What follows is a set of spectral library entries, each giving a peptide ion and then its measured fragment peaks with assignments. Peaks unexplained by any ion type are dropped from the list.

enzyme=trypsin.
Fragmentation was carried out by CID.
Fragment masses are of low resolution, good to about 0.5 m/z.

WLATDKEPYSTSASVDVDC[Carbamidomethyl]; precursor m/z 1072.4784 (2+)
826.15 : 0.325 <b(7)-H2O>
844.12 : 0.593 <b(7)>
845.05 : 0.330 <b(7) 13C>
852.00 : 0.324 <y(8)>
924.25 : 0.276 <b(8)-NH3>
953.04 : 0.413 <y(9)>
983.34 : 0.737 <b(18)^2+>
1040.09 : 1.000 <y(10)>
1041.17 : 0.666 <y(10) 13C>
1104.22 : 0.404 <b(9)>
1203.07 : 0.521 <y(11)>
1204.17 : 0.294 <y(11) 13C>
1300.14 : 0.545 <y(12)>
1301.23 : 0.237 <y(12) 13C>
1450.29 : 0.503 <b(13)>
1451.17 : 0.453 <b(13) 13C>
1636.31 : 0.508 <b(15)>
1637.18 : 0.408 <b(15) 13C>
Match confidence: very strong, 99%

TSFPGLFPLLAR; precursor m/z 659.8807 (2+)
318.01 : 0.138 <b(3)-H2O>
335.97 : 0.041 <b(3)>
414.96 : 0.022 <b(4)-H2O>
432.93 : 0.018 <b(4)>
492.34 : 1.000 <y(9)^2+>
565.76 : 0.594 <y(10)^2+>
569.14 : 0.177 <y(5)>
570.11 : 0.063 <y(5) 13C>
603.06 : 0.136 <b(6)>
604.02 : 0.059 <b(6) 13C>
650.59 : 0.099 <p-H2O^2+>
716.19 : 0.218 <y(6)>
717.15 : 0.086 <y(6) 13C>
732.09 : 0.036 <b(7)-H2O>
750.06 : 0.058 <b(7)>
983.27 : 0.390 <y(9)>
984.25 : 0.291 <y(9) 13C>
Match confidence: very strong, 99%

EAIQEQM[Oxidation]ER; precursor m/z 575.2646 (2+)
201.01 : 0.055 <b(2)>
296.06 : 0.203 <b(3)-H2O>
304.03 : 0.064 <y(2)>
313.99 : 0.081 <b(3)>
418.68 : 0.683 <y(6)^2+>
424.06 : 0.286 <b(4)-H2O>
451.01 : 0.366 <y(3)>
452.08 : 0.083 <y(3) 13C>
475.06 : 0.730 <y(7)^2+>
552.97 : 0.282 <b(5)-H2O>
561.04 : 0.057 <y(4)-H2O>
566.24 : 1.000 <p-H2O^2+>
578.96 : 0.101 <y(4)>
691.08 : 0.060 <y(5)-NH3>
708.05 : 0.912 <y(5)>
709.09 : 0.363 <y(5) 13C>
836.05 : 0.410 <y(6)>
837.02 : 0.223 <y(6) 13C>
Match confidence: very strong, 99%